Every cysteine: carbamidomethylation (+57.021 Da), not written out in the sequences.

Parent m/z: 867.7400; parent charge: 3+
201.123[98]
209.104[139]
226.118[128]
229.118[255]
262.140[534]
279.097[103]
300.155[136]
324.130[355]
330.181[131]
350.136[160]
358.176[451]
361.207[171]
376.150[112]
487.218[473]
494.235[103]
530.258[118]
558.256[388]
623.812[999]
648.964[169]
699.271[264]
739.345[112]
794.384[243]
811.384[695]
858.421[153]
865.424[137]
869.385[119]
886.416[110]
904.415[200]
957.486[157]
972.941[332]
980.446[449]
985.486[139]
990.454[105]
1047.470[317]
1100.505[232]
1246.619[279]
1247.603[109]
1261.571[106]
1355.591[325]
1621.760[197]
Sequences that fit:
  (pyro)-QFVEAVHADPYDPNREQNFVDK (99%)
Mods: cyclisation to pyroglutamate on the N-terminus | Elemental formula: C116H165N31O38 | Calculated monoisotopic mass: 2600.1932 Da | Matched intensity: 80% | Source protein: Vinculin (deb-1, P19826) | Location: 584-605 | Measured neutral mass: 2600.198 Da
Peak identities: 201.123 = VE-CO internal, 209.104 = HA internal, 229.118 = VE internal, 262.140 = y2, 279.097 = YD internal, 300.155 = VEA internal, 324.130 = HAD internal, 330.181 = a3, 358.176 = b3, 361.207 = y3, 376.150 = DPY internal, 487.218 = b4, 530.258 = a5, 558.256 = b5, 623.812 = y10²⁺, 739.345 = PNREQN internal, 794.384 = b7, 811.384 = y13²⁺, 865.424 = b8, 904.415 = y15²⁺, 972.941 = y16²⁺, 980.446 = b9, 990.454 = b17²⁺, 1047.470 = b18²⁺, 1246.619 = y10, 1355.591 = b12, 1621.760 = y13

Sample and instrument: Organisms in this study: Caenorhabditis elegans and Homo sapiens. Protein cleavage by trypsin. Instrument and fragmentation method: Q Exactive HF, HCD.